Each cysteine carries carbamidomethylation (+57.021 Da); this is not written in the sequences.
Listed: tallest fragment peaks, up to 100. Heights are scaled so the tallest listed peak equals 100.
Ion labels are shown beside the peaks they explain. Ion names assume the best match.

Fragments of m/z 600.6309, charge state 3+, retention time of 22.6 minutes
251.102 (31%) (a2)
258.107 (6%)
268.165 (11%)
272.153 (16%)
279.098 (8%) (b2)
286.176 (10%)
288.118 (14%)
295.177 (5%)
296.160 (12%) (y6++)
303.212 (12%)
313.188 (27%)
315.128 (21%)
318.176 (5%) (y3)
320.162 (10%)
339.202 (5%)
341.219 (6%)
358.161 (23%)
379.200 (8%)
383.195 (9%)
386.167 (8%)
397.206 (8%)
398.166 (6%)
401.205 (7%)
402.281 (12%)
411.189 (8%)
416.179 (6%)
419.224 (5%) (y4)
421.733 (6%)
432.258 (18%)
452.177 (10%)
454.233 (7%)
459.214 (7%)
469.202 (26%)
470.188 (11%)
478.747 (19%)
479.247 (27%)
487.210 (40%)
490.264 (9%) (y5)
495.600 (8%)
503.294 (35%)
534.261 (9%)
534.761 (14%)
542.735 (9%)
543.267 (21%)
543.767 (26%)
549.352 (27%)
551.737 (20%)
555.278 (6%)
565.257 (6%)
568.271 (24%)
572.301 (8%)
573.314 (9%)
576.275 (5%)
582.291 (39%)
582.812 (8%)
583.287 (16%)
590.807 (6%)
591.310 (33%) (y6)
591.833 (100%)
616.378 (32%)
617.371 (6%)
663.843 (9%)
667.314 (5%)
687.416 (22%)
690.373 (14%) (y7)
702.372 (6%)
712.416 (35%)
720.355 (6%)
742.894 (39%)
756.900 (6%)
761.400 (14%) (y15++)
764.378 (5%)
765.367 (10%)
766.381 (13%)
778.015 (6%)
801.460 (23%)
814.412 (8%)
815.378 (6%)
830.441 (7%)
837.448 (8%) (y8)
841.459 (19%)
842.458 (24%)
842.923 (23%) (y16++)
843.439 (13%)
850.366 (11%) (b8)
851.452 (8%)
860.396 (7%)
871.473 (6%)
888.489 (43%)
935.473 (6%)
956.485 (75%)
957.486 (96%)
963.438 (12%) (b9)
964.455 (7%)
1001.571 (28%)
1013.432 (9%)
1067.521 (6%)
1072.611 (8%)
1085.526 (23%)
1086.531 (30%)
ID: DYAADKADIFVTATGNK
Confidence in the match: 90%
Runners-up: none found
Formula: C79H122N20O28
Error: -1.6 ppm
Intensity explained: 11%
Backbone bonds with an ion: 9 of 16
Source protein: Adenosylhomocysteinase (ahcY, Q1CY84)
Protein positions: 308-324
Protein's organism: Myxococcus xanthus
Cleavage: one end was not made by the enzyme
Stretches of unproven order: A3-D8, G15-K17

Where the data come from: The sample is from Myxococcus xanthus DK 1622. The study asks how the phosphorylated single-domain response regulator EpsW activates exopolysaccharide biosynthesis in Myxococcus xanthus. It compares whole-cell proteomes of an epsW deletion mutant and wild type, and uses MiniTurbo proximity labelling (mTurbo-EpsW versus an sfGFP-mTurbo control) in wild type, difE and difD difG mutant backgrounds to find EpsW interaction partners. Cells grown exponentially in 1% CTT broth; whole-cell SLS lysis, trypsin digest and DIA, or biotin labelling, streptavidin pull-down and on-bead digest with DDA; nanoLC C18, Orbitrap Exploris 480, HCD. The sample: strain: DK1622 background; material: cells. Proteolysis: trypsin. Mass spectrometer: Orbitrap Exploris 480. Fragmentation method: HCD.